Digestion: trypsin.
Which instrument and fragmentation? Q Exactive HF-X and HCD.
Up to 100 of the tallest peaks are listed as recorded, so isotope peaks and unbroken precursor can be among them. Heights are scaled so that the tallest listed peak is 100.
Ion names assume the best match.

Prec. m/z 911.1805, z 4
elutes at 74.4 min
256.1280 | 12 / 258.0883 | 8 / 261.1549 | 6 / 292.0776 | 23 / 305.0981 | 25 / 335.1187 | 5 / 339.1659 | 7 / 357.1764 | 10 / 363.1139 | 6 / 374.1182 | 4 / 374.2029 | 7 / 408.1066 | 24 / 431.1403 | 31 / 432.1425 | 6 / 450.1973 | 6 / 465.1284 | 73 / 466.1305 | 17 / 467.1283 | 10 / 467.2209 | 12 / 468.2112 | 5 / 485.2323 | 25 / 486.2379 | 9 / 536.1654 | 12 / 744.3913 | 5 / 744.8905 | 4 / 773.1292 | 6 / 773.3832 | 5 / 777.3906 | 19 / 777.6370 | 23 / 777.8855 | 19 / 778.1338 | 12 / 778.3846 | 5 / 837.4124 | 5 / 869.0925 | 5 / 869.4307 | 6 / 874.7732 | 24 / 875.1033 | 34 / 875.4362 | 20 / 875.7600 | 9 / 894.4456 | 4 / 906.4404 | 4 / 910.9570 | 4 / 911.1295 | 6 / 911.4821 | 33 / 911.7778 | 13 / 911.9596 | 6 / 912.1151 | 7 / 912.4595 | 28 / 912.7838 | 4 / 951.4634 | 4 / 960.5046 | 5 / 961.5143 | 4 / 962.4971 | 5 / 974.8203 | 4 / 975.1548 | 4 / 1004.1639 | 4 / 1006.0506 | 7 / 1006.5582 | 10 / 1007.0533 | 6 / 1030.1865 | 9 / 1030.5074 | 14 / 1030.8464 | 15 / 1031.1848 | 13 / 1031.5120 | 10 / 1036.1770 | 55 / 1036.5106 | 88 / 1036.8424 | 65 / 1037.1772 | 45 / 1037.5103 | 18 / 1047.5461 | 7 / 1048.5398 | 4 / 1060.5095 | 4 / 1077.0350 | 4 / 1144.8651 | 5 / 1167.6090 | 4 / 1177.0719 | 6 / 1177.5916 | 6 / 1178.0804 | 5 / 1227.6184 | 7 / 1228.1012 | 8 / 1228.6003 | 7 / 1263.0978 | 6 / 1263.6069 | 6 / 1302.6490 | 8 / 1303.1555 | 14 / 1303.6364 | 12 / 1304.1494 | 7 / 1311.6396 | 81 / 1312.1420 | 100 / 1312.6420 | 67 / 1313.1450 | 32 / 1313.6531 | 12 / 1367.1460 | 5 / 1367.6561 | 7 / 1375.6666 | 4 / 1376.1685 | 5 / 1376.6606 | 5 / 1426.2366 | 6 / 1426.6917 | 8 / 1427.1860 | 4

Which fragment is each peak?
261.1549 = y2, 744.3913 = y12²⁺, 837.4124 = y14²⁺, 962.4971 = y16²⁺, 1077.0350 = y18²⁺, 1177.0719 = y20²⁺, 1227.6184 = y21²⁺, 1311.6396 = y23²⁺, 874.7732 = y23³⁺, 1375.6666 = y24²⁺, 1426.2366 = y25²⁺, 974.8203 = y26³⁺, 1036.1770 = y28³⁺, 305.0981 = b2, 408.1066 = b3, 465.1284 = b4, 536.1654 = b5, 1302.6490 = y23-H2O²⁺, 1303.1555 = y23-NH3²⁺, 256.1280 = int APS, 292.0776 = int MCG, 357.1764 = int PSAT, 363.1139 = int MCGA, 485.2323 = int PSATQ, 466.1305 = b4 isotope, 486.2379 = int PSATQ isotope, 744.8905 = y12²⁺ isotope, 875.1033 = y23³⁺ isotope, 875.4362 = y23³⁺ 2nd isotope, 975.1548 = y26³⁺ isotope, 1036.5106 = y28³⁺ isotope, 1036.8424 = y28³⁺ 2nd isotope, 1037.1772 = y28³⁺ 3rd isotope, 1312.1420 = y23²⁺ isotope, 1312.6420 = y23²⁺ 2nd isotope, 1313.1450 = y23²⁺ 3rd isotope, 1376.1685 = y24²⁺ isotope, 1376.6606 = y24²⁺ 2nd isotope

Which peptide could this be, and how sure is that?
1. (+42.01)-MMCGAPSATQPATAETQHIADQVRSQLEEKENK - secure, 99%